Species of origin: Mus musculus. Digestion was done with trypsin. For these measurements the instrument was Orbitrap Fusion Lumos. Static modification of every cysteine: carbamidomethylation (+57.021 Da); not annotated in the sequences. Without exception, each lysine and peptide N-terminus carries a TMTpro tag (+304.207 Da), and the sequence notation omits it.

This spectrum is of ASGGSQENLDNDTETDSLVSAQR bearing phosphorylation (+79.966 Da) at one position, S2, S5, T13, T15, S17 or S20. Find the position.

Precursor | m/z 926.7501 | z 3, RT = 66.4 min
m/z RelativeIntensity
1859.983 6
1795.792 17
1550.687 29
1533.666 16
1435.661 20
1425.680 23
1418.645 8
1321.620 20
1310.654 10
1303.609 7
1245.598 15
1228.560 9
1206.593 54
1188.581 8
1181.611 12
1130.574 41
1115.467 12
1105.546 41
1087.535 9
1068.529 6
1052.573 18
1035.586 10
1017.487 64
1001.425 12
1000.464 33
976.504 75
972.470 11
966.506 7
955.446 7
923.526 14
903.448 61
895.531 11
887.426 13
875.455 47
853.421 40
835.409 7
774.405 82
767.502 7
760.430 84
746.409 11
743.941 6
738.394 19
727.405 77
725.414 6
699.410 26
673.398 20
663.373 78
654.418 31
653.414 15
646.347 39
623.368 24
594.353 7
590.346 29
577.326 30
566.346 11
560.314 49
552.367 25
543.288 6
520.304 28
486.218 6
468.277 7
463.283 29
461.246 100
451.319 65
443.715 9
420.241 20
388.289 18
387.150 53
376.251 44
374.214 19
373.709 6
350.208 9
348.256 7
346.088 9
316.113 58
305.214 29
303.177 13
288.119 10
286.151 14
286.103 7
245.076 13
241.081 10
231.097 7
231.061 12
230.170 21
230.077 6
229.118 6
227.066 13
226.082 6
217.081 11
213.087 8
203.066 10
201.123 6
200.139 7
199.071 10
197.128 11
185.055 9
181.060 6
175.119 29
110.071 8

It sits on S5: ASGGS[+79.9663]QENLDNDTETDSLVSAQR. When tested against b2 at 463.283, b3 at 520.304 and b4 at 577.326, the placement at S5 holds and the placement at S2 does not. y11 at 1206.593, y12 at 1321.620 and y14 at 1550.687 will fit S5 but will not fit T13. Compatible with y9 at 976.504, y10 at 1105.546 and y11 at 1206.593: S5. Not compatible: T15.

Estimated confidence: very strong
Ions assigned: [(175.119, "y1"), (185.055, "internal DS-18"), (199.071, "internal DT-18"), (201.123, "internal SL"), (203.066, "internal DS"), (213.087, "internal TE-18"), (217.081, "internal DT"), (229.118, "internal LD"), (230.077, "internal DN"), (231.097, "internal TE"), (286.151, "y2-17"), (303.177, "y2"), (305.214, "intact tag"), (348.256, "a1"), (374.214, "y3"), (376.251, "b1"), (461.246, "y4"), (463.283, "b2"), (520.304, "b3"), (543.288, "y5-17"), (560.314, "y5"), (577.326, "b4"), (646.347, "b5-98"), (673.398, "y6"), (760.430, "y7"), (774.405, "b6-98"), (875.455, "y8"), (903.448, "b7-98"), (976.504, "y9"), (1001.425, "b7"), (1017.487, "b8-98"), (1087.535, "y10-18"), (1105.546, "y10"), (1115.467, "b8"), (1130.574, "b9-98"), (1188.581, "y11-18"), (1206.593, "y11"), (1228.560, "b9"), (1245.598, "b10-98"), (1303.609, "y12-18"), (1321.620, "y12"), (1418.645, "y13-17"), (1435.661, "y13"), (1533.666, "y14-17"), (1550.687, "y14")]